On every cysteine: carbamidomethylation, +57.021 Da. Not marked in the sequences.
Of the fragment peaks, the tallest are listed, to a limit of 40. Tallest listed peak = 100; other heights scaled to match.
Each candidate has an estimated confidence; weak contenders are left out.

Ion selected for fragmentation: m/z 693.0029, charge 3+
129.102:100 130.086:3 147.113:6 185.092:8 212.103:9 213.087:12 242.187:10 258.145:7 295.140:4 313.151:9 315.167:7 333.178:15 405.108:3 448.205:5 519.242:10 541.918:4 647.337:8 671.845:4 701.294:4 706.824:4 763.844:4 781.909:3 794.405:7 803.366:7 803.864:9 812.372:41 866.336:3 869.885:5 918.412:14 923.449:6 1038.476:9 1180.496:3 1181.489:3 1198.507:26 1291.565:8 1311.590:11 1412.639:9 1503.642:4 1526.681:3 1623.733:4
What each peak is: nothing assigned
Candidate peptides: none found
Neutral mass: 2075.987 Da

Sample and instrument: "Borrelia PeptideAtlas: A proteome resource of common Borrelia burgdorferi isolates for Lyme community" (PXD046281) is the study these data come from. Sample from Borreliella burgdorferi. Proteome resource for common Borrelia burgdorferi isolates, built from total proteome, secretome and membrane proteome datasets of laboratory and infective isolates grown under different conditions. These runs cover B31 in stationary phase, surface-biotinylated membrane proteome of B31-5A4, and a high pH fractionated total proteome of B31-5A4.